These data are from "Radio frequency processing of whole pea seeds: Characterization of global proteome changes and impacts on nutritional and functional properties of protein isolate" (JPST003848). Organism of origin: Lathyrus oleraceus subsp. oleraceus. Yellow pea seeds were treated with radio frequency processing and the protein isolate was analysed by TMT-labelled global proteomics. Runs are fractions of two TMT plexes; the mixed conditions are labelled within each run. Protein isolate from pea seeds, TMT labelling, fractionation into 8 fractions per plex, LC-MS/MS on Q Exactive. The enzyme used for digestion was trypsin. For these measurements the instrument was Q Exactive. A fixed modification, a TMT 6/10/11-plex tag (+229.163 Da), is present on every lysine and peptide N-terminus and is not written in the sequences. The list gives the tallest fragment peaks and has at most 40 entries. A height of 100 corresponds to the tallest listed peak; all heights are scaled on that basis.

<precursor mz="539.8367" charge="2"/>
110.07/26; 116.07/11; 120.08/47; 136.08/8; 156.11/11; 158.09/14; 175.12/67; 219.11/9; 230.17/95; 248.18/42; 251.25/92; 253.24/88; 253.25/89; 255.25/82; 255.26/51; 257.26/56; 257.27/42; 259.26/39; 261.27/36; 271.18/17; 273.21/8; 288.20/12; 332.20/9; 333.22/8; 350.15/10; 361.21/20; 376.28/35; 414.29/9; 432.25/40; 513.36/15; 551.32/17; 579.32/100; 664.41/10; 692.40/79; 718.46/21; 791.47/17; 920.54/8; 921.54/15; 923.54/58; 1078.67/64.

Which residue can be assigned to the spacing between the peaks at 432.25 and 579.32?
The difference is 147.07, which corresponds to phenylalanine (F), residue mass 147.07.

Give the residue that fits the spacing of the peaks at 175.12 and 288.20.
Observed 113.08, residue mass 113.08, matched to leucine or isoleucine (L/I).

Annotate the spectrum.
* 175.12 = y1 +R
* 288.20 = y2 +I
* 718.46 = y6
* 361.21 = b1 +M
* 432.25 = b2 +A
* 579.32 = b3 +F
* 692.40 = b4 +L
* 791.47 = b5 +V
* 158.09 = y1-NH3
* 271.18 = y2-NH3
* 333.22 = a1
* 551.32 = a3
* 664.41 = a4
* 1078.67 = parent
* 332.20 = AFL internal
* 120.08 = Imm-F
* 230.17 = intact tag

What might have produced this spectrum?
MAFLVIR, confident, 99%

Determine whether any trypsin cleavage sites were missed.
Zero missed sites.

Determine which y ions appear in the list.
y1, y2 and y6.